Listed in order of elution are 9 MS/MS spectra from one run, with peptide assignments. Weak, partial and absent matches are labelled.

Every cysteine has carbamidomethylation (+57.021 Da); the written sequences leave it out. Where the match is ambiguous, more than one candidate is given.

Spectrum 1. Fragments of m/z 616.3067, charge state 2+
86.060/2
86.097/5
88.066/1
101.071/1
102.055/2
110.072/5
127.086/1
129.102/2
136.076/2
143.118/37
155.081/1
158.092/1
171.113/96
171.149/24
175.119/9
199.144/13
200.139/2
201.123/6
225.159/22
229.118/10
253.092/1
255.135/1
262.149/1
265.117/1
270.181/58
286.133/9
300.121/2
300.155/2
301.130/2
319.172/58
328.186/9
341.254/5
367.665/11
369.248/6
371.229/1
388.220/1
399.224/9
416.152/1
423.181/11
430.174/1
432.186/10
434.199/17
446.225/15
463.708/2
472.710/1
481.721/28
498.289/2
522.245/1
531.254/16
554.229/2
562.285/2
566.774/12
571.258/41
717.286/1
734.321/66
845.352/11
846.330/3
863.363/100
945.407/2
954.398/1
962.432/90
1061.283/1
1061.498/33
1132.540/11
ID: VAVVEYHDGSR, 99%
Matched intensity: 92%
Bonds covered: 10 of 10
Species: Mus musculus
Order taken from the database: none
Explained peaks:
863.363 → y7
171.113 → b2
962.432 → y8
734.321 → y6
270.181 → b3
319.172 → y3
571.258 → y5
143.118 → a2
1061.498 → y9
481.721 → y8^2+
171.149 → VV-CO internal
434.199 → y4
531.254 → y9^2+
199.144 → VV internal
566.774 → y10^2+
845.352 → y7-H2O
367.665 → y6^2+
423.181 → y7-H2O^2+
1132.540 → y10
229.118 → VE internal
432.186 → y7^2+
399.224 → AVVE internal
328.186 → VVE internal
175.119 → y1
286.133 → y5^2+
201.123 → VE-CO internal
369.248 → b4
341.254 → a4
110.072 → immonium H
846.330 → y7-NH3
301.130 → YH internal
102.055 → immonium E
136.076 → immonium Y
498.289 → b5
945.407 → y8-NH3
554.229 → y5-NH3
253.092 → HD internal
522.245 → y9-H2O^2+
472.710 → y8-H2O^2+
430.174 → EYH internal
262.149 → y2
158.092 → y1-NH3

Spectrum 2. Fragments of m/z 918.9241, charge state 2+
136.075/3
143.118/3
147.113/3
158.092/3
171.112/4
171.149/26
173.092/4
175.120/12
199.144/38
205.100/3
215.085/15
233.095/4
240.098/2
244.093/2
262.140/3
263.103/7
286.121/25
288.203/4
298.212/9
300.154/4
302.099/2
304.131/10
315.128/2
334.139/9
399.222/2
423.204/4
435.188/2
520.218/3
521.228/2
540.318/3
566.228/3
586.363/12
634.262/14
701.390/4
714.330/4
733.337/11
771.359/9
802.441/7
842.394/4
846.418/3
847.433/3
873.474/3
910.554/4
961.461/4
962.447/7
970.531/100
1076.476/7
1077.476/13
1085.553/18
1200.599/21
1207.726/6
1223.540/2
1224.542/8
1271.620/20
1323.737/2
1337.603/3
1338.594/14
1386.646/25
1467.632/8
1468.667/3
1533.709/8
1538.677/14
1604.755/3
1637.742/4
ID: MTAFDADDPATDNALLR, 99%
Matched intensity: 55%
Bonds covered: 13 of 16
Order taken from the database: M1-T2, N13-L15
Explained peaks:
970.531 → y9
1386.646 → y13
286.121 → b3-H2O
1200.599 → y11
1271.620 → y12
1085.553 → y10
215.085 → b2-H2O
175.120 → y1
586.363 → y5
304.131 → b3
334.139 → AFD internal
1533.709 → y14
263.103 → FD internal
802.441 → y7
701.390 → y6
173.092 → TA internal
288.203 → y2
233.095 → b2
873.474 → y8
205.100 → a2
1604.755 → y15
566.228 → b5
158.092 → y1-NH3
435.188 → TAFD internal
302.099 → DAD internal
Probably co-isolated: VVVAENFDDIVNEEDK (2+), giving y1 147.113, b2 199.144, y2 262.140, b3 298.212, y5 634.262, y6 733.337, y7 846.418, y9 1076.476, y10 1223.540

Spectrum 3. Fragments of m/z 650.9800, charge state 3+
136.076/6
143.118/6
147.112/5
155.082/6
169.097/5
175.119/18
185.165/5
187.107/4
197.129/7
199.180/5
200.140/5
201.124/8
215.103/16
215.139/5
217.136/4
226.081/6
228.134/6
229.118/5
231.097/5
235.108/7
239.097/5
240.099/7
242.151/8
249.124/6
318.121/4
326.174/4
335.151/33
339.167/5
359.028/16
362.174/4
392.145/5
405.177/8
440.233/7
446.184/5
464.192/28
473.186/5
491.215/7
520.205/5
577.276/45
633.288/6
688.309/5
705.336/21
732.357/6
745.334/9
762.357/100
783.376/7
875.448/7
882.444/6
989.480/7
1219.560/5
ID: VDFEQLTENLGQLECR, 99%
Matched intensity: 72%
Bonds covered: 12 of 15
Species: Mus musculus
Order taken from the database: V1-D2, Q5-L6, T7-E8
Explained peaks:
762.357 → y6
577.276 → y4
335.151 → y2
464.192 → y3
705.336 → y5
175.119 → y1
215.103 → b2
745.334 → y6-NH3
405.177 → FEQ internal
242.151 → QL internal
989.480 → y8
875.448 → y7
197.129 → LT-H2O internal
491.215 → b4
732.357 → b6
228.134 → NL internal
231.097 → TE internal
688.309 → y5-NH3
520.205 → DFEQ internal
200.140 → NL-CO internal
392.145 → DFE internal
215.139 → LT internal
446.184 → y3-H2O
187.107 → a2
318.121 → y2-NH3
362.174 → b3

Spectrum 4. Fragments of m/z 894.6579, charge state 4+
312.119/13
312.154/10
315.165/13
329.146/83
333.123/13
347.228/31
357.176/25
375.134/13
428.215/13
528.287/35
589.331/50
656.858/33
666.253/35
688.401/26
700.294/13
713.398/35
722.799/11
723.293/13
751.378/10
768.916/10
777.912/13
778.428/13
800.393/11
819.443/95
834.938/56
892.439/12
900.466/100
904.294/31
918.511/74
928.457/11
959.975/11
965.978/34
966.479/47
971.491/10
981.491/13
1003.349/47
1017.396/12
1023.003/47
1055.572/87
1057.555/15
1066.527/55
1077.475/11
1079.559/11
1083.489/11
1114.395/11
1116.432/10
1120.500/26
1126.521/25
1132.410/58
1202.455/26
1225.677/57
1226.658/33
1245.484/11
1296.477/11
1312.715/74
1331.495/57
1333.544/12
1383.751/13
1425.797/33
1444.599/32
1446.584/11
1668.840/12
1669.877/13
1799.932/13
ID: AQEVCTHSCEELSNMMNELSGLHVMVNQLSK, 99%
Matched intensity: 72%
Bonds covered: 19 of 30
Species: Mus musculus
Order taken from the database: A1-E3, C5-E10, G21-L22, N27-Q28, L29-K31
Explained peaks:
900.466 → y16^2+
819.443 → y7
1055.572 → y9
329.146 → b3
918.511 → y8
1312.715 → y12
1331.495 → b11
1225.677 → y11
834.938 → y15^2+
1066.527 → y19^2+
589.331 → y5
966.479 → y17^2+ isotope
1023.003 → y18^2+
528.287 → y9^2+
713.398 → y13^2+
666.253 → b11^2+
965.978 → y17^2+
656.858 → y12^2+
1425.797 → y13
1444.599 → b12
347.228 → y3
1202.455 → b10
688.401 → y6
357.176 → QEV internal
312.119 → b3-NH3
1799.932 → y16
315.165 → LSN internal
333.123 → SNM internal
375.134 → MNE internal
777.912 → y14^2+
428.215 → b4
722.799 → b12^2+
768.916 → y14-H2O^2+

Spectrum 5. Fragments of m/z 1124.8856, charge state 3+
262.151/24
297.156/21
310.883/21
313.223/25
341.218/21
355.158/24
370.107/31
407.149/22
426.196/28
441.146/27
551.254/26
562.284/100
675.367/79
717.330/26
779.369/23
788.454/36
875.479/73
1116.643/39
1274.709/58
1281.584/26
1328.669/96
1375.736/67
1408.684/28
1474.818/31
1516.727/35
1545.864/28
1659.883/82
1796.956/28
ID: VGALSECPFQGDDSIHNAVTSALQSILGEQTK, 90%
Matched intensity: 76%
Bonds covered: 14 of 31
Species: Mus musculus
Order taken from the database: V1-L4, S5-E6, P8-I15, S21-A22, L23-Q24, G28-K32
Explained peaks:
562.284 → y5
1328.669 → y25^2+
1659.883 → y16
675.367 → y6
875.479 → y8
1375.736 → y13
1274.709 → y12
1116.643 → y10
788.454 → y7
1516.727 → y28^2+
1474.818 → y14
1796.956 → y17
1545.864 → y15
1408.684 → y26^2+
717.330 → b7
313.223 → a4
341.218 → b4

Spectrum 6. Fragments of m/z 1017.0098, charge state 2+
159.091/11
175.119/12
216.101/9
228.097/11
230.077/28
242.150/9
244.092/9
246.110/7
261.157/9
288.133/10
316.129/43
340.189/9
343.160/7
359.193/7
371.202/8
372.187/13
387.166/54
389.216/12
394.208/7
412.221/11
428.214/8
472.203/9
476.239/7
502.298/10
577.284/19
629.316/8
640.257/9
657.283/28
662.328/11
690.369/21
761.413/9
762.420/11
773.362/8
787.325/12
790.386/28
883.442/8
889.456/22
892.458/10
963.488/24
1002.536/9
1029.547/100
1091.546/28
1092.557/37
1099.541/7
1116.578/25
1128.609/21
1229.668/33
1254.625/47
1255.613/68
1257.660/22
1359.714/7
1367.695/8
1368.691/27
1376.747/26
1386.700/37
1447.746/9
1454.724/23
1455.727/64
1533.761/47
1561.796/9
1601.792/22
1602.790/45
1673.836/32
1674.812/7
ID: WEALFEEVPELLTEAEK, 99%
Matched intensity: 33%
Bonds covered: 10 of 16
Species: Mus musculus
Order taken from the database: W1-E2, P9-L11, E14-K17
Explained peaks:
1029.547 → y9
387.166 → b3
1533.761 → y13
316.129 → b2
1386.700 → y12
1368.691 → y12-H2O
1257.660 → y11
1128.609 → y10
690.369 → y6
577.284 → y5
159.091 → immonium W
288.133 → a2
340.189 → PEL internal
629.316 → b5-H2O
476.239 → y4

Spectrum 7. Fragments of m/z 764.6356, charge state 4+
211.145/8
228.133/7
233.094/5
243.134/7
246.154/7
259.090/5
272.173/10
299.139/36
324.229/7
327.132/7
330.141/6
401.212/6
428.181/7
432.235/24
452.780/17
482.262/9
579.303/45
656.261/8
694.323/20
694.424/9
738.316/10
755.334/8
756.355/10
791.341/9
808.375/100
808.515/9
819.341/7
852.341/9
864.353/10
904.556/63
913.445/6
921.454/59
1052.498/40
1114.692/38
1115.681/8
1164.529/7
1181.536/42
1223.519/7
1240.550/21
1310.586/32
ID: GFADQFLYEYSSNYGQAPLPLLVAYTK, 60%
Explained peaks:
904.556 → y8
1114.692 → y10
452.780 → y8^2+
694.424 → y6
482.262 → y4

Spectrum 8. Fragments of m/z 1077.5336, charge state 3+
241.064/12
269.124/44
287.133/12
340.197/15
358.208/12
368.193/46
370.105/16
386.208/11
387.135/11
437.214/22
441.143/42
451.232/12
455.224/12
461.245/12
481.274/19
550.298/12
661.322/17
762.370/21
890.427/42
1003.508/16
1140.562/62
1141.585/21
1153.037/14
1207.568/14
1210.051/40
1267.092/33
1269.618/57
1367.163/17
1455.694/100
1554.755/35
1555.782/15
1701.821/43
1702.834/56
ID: AGGTVLSILDEMENVFVWEHLQTAEAQSR, 90%
Matched intensity: 68%
Bonds covered: 12 of 28
Species: Mus musculus
Order taken from the database: A1-T4, V5-L9, D10-V15, A24-E25, A26-R29
Explained peaks:
1455.694 → y12
1140.562 → y10
1269.618 → y11
1702.834 → y14 isotope
368.193 → b5-H2O
269.124 → b4-H2O
1701.821 → y14
890.427 → y8
1210.051 → y20^2+
1554.755 → y13
762.370 → y7
481.274 → b6-H2O
661.322 → y6
1003.508 → y9
287.133 → b4
461.245 → y4

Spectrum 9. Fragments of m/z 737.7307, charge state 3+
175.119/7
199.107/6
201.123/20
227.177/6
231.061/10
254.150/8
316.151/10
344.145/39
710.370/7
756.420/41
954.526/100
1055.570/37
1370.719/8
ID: DDLIASILSEVTPTPLEELR, 90%
Matched intensity: 97%
Bonds covered: 7 of 19
Species: Mus musculus
Order taken from the database: I4-L8, S9-V11, P13-T14, P15-L19
Explained peaks:
954.526 → y8
756.420 → y6
344.145 → b3
1055.570 → y9
201.123 → SI internal
316.151 → a3
231.061 → b2
1370.719 → y12
175.119 → y1
710.370 → b7-H2O
227.177 → LI internal
199.107 → TP internal

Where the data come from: Organism of origin: Mus musculus. Sample details: material: inferior vena cava tissue; time: postoperative day 7. For digestion, trypsin was used. Tandem mass spectra were obtained on Q Exactive HF.